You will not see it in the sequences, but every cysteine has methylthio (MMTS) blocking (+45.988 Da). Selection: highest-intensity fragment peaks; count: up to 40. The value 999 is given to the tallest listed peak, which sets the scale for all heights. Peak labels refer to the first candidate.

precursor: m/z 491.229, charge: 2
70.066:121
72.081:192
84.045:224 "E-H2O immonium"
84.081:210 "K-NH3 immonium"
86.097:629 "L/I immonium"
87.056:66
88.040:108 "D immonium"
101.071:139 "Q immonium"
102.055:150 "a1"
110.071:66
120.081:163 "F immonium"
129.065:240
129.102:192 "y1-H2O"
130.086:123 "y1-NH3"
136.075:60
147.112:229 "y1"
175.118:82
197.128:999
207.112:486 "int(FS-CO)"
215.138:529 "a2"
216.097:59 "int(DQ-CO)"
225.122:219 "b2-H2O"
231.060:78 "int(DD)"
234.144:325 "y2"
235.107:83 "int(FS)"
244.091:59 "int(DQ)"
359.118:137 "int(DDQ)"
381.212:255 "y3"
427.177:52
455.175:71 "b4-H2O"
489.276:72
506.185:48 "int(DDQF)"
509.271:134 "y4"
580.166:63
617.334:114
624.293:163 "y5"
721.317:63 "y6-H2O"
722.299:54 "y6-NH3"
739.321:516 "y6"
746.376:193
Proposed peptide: EIDDQFSK
Match confidence: secure
Modifications: none
Matched intensity: 70%
Bonds covered: 6 of 7
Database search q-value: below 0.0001
Source protein: Peroxisomal membrane protein PEX14 (PEX14, P53112)
Location: 137-144
Precursor neutral mass: 980.443 Da
Order not fixed by the main ion series: E1-I2

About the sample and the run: The sample was sourced from Saccharomyces cerevisiae. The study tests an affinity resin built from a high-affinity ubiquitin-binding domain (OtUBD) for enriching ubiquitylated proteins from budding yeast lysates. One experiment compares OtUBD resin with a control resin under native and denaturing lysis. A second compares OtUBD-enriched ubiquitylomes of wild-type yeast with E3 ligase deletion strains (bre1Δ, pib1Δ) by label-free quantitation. Conditions of this sample: material: whole cell lysate, affinity pulldown eluate; medium: YPD; time: mid-exponential phase. Proteolysis was carried out with trypsin. The data come from Q Exactive.